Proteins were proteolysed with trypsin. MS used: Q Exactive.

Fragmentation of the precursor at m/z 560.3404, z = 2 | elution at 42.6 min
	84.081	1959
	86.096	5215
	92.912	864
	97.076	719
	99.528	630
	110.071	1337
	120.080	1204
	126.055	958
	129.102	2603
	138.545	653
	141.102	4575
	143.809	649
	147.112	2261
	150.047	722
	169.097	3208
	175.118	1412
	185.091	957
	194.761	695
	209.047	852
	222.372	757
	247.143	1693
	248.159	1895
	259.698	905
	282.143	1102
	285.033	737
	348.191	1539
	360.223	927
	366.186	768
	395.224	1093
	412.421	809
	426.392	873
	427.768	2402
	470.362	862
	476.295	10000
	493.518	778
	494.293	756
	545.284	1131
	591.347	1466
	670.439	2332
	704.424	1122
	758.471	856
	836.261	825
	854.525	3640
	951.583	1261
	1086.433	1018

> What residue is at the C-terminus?
Lysine (K)

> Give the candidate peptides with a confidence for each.
PAPPSPLVITK
Estimated confidence: 99%

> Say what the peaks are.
{"immonium K-NH3": 84.081, "immonium L/I": 86.096, "y1-H2O": 129.102, "a2": 141.102, "y1": 147.112, "b2": 169.097, "PS internal": 185.091, "y2": 248.159, "PPS internal": 282.143, "PSPL internal": 395.224, "y8^2": 427.768, "y9^2": 476.295, "PSPLV internal": 494.293, "PPSPLV internal": 591.347, "y8": 854.525, "y9": 951.583}